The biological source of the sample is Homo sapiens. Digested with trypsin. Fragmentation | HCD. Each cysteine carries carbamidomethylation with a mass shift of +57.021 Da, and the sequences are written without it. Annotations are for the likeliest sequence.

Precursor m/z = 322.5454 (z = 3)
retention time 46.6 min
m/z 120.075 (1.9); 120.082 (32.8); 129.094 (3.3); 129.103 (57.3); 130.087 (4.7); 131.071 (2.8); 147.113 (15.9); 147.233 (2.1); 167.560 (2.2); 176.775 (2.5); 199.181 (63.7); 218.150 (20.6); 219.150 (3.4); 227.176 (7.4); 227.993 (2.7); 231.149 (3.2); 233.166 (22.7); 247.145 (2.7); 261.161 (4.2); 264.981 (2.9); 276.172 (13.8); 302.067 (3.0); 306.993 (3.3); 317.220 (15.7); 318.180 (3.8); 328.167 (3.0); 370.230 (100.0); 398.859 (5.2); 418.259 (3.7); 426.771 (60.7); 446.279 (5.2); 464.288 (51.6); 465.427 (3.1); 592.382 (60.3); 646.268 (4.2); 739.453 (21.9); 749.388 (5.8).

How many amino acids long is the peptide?
Length: 8 residues.

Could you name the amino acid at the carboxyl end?
Lysine (K)

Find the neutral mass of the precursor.
964.614 Da; that is (m/z − 1.00728) times 3.

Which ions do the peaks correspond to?
mz,ion
147.113,y1 +K
218.150,y2 +A
317.220,y3 +V
464.288,y4 +F
592.382,y5 +K
739.453,y6 +F
370.230,y6^2
426.771,y7^2 +L
227.176,b2 +LL
129.103,y1-H2O
130.087,y1-NH3
446.279,y4-H2O
418.259,y7-NH3^2
199.181,a2
219.150,internal FV-CO
233.166,internal LF-CO
247.145,internal FV
261.161,internal LF
276.172,internal FK
318.180,internal FVA
120.082,imm. F

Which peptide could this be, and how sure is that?
LLFKFVAK
Probability: 99%

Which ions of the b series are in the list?
b2.

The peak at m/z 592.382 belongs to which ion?
At m/z 592.382: y5, corresponding to the last 5 residues (KFVAK), charge 1+.

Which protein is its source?
Trafficking protein particle complex subunit 11 (TRAPPC11, Q7Z392), residues 667 to 674.

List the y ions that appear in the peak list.
y1, y2, y3, y4, y5, y6 and y7.